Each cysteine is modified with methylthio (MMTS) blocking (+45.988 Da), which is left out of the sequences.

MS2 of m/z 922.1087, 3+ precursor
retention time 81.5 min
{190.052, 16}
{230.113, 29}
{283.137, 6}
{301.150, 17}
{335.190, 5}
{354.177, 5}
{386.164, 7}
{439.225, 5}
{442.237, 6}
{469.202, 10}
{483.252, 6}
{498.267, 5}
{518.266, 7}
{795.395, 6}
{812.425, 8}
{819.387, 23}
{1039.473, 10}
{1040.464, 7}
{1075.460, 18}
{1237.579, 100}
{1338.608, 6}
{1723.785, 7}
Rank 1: LNSAAAAAAAAASPSNSTPTGYTAEQQSR
Estimated confidence: 0.90
PTMs: none
Explained intensity: 73%
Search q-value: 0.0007
Precursor neutral mass: 2763.304 Da
Residues whose order the peaks leave open: L1-A10, A11-S13, P14-S17, P19-T20, G21-Y22, T23-E25, Q26-R29
Ions assigned: 518.266 = y4 | 819.387 = y7 | 1039.473 = y9 | 1237.579 = y11 | 1338.608 = y12 | 1723.785 = y16 | 812.425 = b10 | 439.225 = b5-18 | 795.395 = b10-17 | 230.113 = int(SAA) | 301.150 = int(SAAA) | 386.164 = int(EQQ)

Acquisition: Biological source: Saccharomyces cerevisiae. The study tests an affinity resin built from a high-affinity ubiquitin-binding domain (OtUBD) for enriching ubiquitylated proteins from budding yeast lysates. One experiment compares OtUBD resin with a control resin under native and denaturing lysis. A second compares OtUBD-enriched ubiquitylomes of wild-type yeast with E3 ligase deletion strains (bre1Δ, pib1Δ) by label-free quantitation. The sample: material: whole cell lysate, affinity pulldown eluate; medium: YPD; time: mid-exponential phase. The sample was digested using trypsin. Data were collected on Q Exactive.